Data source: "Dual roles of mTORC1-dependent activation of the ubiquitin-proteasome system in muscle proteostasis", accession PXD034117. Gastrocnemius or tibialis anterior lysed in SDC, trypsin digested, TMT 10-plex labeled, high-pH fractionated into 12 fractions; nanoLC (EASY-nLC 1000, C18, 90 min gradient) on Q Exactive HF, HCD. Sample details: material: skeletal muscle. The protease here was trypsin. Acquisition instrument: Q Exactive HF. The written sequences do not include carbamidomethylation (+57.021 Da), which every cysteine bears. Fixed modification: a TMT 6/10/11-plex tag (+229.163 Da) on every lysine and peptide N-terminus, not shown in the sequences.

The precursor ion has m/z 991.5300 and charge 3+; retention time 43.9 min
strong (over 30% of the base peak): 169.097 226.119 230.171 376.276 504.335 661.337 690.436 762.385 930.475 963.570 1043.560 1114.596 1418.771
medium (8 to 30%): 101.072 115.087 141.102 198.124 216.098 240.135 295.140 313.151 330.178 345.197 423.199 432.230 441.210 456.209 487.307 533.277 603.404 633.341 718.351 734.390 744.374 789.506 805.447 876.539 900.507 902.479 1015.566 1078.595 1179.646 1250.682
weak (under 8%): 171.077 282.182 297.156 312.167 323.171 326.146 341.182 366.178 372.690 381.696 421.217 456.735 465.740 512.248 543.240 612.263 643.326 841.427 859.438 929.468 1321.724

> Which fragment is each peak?
y1 376.276, y2 504.335, y3 603.404, y4 690.436, y5 789.506, y6 876.539, y7 963.570, y8 1078.595, y9 1179.646, y10 1250.682, y11 1321.724, y12 1418.771, b1 345.197, b2 432.230, b3 533.277, b4 661.337, b5 762.385, b6 859.438, b7 930.475, b8 1043.560, b9 1114.596, y2-NH3 487.307, b4-H2O 643.326, b5-H2O 744.374, b6-H2O 841.427, a4 633.341, a5 734.390, a7 902.479, a8 1015.566, int(PA-CO) 141.102, int(PA) 169.097, int(PQ-CO) 198.124, int(QS) 216.098, int(PQ) 226.119, int(PAA) 240.135, int(PAI) 282.182, int(PQS-H2O) 295.140, int(APQ) 297.156, int(PQS) 313.151, int(PAAT) 341.182, int(PQSQ) 441.210, int(PAATD) 456.209, int(PAATDS) 543.240, imm(Q) 101.072, cleaved tag 230.171

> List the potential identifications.
DSTQTPAIAPQSQPAATDSSVSVQK
ID confidence: 99%

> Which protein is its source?
Carnitine O-palmitoyltransferase 2, mitochondrial (Cpt2, P52825), residues 390 to 414.

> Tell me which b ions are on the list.
b1, b2, b3, b4, b5, b6, b7, b8 and b9.